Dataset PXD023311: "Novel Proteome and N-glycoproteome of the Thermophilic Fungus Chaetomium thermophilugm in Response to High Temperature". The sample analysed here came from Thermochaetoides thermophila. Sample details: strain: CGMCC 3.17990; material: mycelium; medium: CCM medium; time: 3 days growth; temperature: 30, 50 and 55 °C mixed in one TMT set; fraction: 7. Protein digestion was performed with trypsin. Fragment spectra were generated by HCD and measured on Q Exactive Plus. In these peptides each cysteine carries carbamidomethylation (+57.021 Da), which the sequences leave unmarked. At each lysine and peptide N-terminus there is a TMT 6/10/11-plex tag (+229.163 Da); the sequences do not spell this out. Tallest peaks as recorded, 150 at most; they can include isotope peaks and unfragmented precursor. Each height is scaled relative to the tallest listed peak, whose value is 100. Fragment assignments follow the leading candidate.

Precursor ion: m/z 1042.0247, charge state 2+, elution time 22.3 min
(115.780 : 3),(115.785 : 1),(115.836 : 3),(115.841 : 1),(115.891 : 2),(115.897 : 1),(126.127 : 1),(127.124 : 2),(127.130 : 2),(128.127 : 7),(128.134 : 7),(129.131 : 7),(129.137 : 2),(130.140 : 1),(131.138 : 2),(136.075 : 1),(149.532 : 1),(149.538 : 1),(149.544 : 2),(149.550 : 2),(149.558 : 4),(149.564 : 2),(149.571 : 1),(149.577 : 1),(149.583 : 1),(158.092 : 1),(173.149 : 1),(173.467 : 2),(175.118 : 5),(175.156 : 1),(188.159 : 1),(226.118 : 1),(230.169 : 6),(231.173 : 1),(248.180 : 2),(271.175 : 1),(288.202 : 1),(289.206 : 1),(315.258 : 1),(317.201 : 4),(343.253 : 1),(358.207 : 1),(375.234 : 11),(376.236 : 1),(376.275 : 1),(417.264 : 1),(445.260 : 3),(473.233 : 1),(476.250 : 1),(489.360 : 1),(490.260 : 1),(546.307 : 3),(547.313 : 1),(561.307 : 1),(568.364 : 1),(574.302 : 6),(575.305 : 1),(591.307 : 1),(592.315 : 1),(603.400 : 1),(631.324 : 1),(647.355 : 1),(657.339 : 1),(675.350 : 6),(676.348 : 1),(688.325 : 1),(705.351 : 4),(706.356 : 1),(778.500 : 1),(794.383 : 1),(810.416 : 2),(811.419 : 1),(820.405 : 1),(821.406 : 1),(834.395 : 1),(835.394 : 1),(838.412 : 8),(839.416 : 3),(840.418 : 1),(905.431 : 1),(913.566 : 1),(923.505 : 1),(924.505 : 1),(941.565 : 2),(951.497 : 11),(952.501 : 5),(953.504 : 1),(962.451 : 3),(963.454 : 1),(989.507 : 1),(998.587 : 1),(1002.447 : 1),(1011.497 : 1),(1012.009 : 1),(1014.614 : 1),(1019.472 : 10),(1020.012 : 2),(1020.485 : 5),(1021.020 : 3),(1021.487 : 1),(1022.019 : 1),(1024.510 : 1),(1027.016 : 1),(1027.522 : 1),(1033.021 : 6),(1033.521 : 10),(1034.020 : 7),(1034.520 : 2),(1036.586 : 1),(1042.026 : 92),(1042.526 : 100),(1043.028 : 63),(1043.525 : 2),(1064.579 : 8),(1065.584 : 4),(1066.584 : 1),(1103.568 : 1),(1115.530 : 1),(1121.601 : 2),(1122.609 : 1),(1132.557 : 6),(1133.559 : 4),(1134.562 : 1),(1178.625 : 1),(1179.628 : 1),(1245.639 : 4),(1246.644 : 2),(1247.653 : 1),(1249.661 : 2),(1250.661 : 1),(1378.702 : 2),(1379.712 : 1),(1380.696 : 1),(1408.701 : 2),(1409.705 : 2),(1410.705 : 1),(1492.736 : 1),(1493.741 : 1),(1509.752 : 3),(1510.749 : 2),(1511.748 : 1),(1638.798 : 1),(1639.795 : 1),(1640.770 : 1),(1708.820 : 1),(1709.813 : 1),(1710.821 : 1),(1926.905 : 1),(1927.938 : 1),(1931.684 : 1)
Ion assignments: y1 = 175.118; y2 = 288.202; y3 = 375.234; y4 = 490.260; y5 = 591.307; y6 = 705.351; y7 = 834.395; y8 = 905.431; y9 = 962.451; y10 = 1019.472; y11 = 1132.557; y12 = 1245.639; y13 = 1408.701; y14 = 1509.752; y15 = 1638.798; b1 = 317.201; b2 = 445.260; b3 = 574.302; b4 = 675.350; b5 = 838.412; b6 = 951.497; b7 = 1064.579; b8 = 1121.601; b9 = 1178.625; b10 = 1249.661; b11 = 1378.702; b12 = 1492.736; b14 = 1708.820; y1-NH3 = 158.092; y2-NH3 = 271.175; y3-NH3 = 358.207; y4-NH3 = 473.233; y6-NH3 = 688.325; y10-NH3 = 1002.447; y11-NH3 = 1115.530; b4-H2O = 657.339; b5-H2O = 820.405; a1 = 289.206; a2 = 417.264; a3 = 546.307; a4 = 647.355; a5 = 810.416; a6 = 923.505; a7 = 1036.586; prec-H2O(2+) = 1033.021; prec-NH3(2+) = 1033.521; prec(2+) = 1042.026; imm(Y) = 136.075; cleaved tag = 230.169; reporter = 126.127; reporter = 127.124; reporter = 127.130; reporter = 128.127; reporter = 128.134; reporter = 129.131; reporter = 129.137; reporter = 130.140; reporter = 131.138; cleaved tag iso1 = 231.173; y3 iso1 = 376.236; a3 iso1 = 547.313; b3 iso1 = 575.305; y5 iso1 = 592.315; b4 iso1 = 676.348; y6 iso1 = 706.356; a5 iso1 = 811.419; b5-H2O iso1 = 821.406; y7 iso1 = 835.394; b5 iso1 = 839.416; b5 iso2 = 840.418; a6 iso1 = 924.505; b6 iso1 = 952.501; b6 iso2 = 953.504; y9 iso1 = 963.454; prec-NH3(2+) iso1 = 1034.020; prec-NH3(2+) iso2 = 1034.520; prec(2+) iso1 = 1042.526; prec(2+) iso2 = 1043.028; prec(2+) iso3 = 1043.525; b7 iso1 = 1065.584; b7 iso2 = 1066.584; b8 iso1 = 1122.609; y11 iso1 = 1133.559; y11 iso2 = 1134.562; b9 iso1 = 1179.628; y12 iso1 = 1246.644; y12 iso2 = 1247.653; b10 iso1 = 1250.661; b11 iso1 = 1379.712; y13 iso1 = 1409.705; y13 iso2 = 1410.705; b12 iso1 = 1493.741; y14 iso1 = 1510.749; y14 iso2 = 1511.748; y15 iso1 = 1639.795; b14 iso1 = 1709.813; b14 iso2 = 1710.821
Suggested sequence: SQETYLLGGAENTDSLR
P(correct): 99%
Mods: only the fixed ones
Formula: C85[13C]4H144N23[15N]O33
Theoretical neutral mass: 2082.0432 Da
Bond coverage: 16 of 16
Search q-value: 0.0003
Protein's organism: Chaetomium thermophilum
Observed mass: 2082.035 Da
Residues whose order the peaks leave open: none